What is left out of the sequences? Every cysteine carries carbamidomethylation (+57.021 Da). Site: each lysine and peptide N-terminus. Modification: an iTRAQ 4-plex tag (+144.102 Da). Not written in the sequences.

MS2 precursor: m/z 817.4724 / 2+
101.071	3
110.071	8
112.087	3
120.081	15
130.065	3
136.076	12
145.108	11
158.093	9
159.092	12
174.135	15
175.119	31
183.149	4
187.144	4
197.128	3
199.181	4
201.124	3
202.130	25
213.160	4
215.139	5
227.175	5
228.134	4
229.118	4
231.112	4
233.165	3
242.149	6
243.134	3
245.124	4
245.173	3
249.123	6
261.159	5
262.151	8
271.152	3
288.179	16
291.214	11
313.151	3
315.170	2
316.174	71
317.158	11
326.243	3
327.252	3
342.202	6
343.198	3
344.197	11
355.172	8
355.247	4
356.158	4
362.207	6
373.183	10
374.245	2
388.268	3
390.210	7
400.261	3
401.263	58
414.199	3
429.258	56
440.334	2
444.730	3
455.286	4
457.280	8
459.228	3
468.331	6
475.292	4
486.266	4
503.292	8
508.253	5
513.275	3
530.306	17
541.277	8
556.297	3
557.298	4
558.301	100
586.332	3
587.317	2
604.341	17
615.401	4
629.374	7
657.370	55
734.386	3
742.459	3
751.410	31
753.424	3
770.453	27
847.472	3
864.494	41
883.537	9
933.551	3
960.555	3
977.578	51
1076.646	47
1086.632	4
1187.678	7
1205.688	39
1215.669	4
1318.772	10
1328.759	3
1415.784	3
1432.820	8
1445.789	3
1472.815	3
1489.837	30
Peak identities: Q immonium 101.071, R-NH3 immonium 112.087, F immonium 120.081, whole tag 145.108, y1-NH3 158.093, a1 174.135, y1 175.119, internal-TI-CO 187.144, internal-TI-H2O 197.128, internal-LL-CO 199.181, internal-EV-CO 201.124, b1 202.130, internal-VL 213.160, internal-TI 215.139, internal-LL 227.175, internal-NL 228.134, internal-EV 229.118, internal-FT-H2O 231.112, internal-LF-CO 233.165, internal-IQ 242.149, internal-LE 243.134, y2-NH3 245.124, internal-FT 249.123, internal-LF 261.159, y2 262.151, a2 288.179, b2 316.174, internal-VLL 326.243, internal-LEV 342.202, internal-TIQ 343.198, internal-LFT-H2O 344.197, internal-LFT 362.207, y3-NH3 373.183, internal-LLF 374.245, y3 390.210, a3 401.263, b3 429.258, internal-LEVL 455.286, internal-LLFT 475.292, y4-NH3 486.266, y4 503.292, a4 530.306, b4-NH3 541.277, b4 558.301, y5-H2O 586.332, y5-NH3 587.317, y5 604.341, a5 629.374, b5 657.370, y6-NH3 734.386, a6 742.459, y6 751.410, b6-NH3 753.424, b6 770.453, y7-NH3 847.472, y7 864.494, b7 883.537, y8-NH3 960.555, y8 977.578, y9 1076.646, y10-H2O 1187.678, y10 1205.688, y11 1318.772, y12-NH3 1415.784, y12 1432.820
Peptide candidates: {"GNLEVLLFTIQSR": "99%"}
Chemical formula: C71[13C]3H124N19[15N]O21; Calculated monoisotopic mass: 1632.9321 Da; Intensity explained: 83%; Bonds covered: 12 of 12; Protein: Spectrin beta chain, erythrocytic (Sptb, P15508); Position in protein: 360-372; Organism: Mus musculus; Measured neutral mass: 1632.930 Da; Order taken from the database: none

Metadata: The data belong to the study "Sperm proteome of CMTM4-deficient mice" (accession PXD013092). The biological source of the sample is Mus musculus. Sample details: material: sperm; itraq mix: Cmtm4 knockout and wild type. Digested with trypsin. Note that the instrument was Q Exactive.